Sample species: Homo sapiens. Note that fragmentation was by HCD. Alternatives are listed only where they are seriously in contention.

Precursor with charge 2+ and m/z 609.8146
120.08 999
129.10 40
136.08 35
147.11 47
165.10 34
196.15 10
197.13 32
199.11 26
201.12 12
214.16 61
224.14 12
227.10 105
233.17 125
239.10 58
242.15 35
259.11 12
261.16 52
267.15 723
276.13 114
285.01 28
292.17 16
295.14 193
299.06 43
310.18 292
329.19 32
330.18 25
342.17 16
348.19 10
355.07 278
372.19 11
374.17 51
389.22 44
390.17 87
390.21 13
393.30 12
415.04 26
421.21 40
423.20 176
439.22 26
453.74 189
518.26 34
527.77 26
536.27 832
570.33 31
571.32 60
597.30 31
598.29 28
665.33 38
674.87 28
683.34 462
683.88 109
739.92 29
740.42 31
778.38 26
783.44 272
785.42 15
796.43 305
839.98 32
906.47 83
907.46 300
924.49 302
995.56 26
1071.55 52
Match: FFQIFPEYK [secure, 99%]
Modified residues: none | Elemental formula: C63H83N11O14 | Monoisotopic mass: 1217.6121 Da | From protein: Probable serine carboxypeptidase CPVL (CPVL, Q9H3G5) | Location: 186-194 | Neutral mass: 1217.615 Da
Fragment assignments: 120.08 -> imm(F) | 536.27 -> y4 | 267.15 -> a2 | 683.34 -> y5 | 796.43 -> y6 | 924.49 -> y7 | 907.46 -> y7-NH3 | 310.18 -> y2 | 295.14 -> b2 | 453.74 -> y7-H2O^2 | 423.20 -> b3 | 233.17 -> int IF-CO | 276.13 -> int FQ | 227.10 -> int PE | 390.17 -> int PEY | 906.47 -> y7-H2O | 214.16 -> int QI-CO | 261.16 -> int IF | 1071.55 -> y8 | 374.17 -> int FPE | 147.11 -> y1 | 389.22 -> int FQI | 129.10 -> y1-H2O | 421.21 -> y3-H2O | 136.08 -> imm(Y) | 242.15 -> int QI | 518.26 -> y4-H2O | 199.11 -> int PE-CO | 527.77 -> y8-NH3^2 | 439.22 -> y3 | 342.17 -> y5^2 | 292.17 -> y2-H2O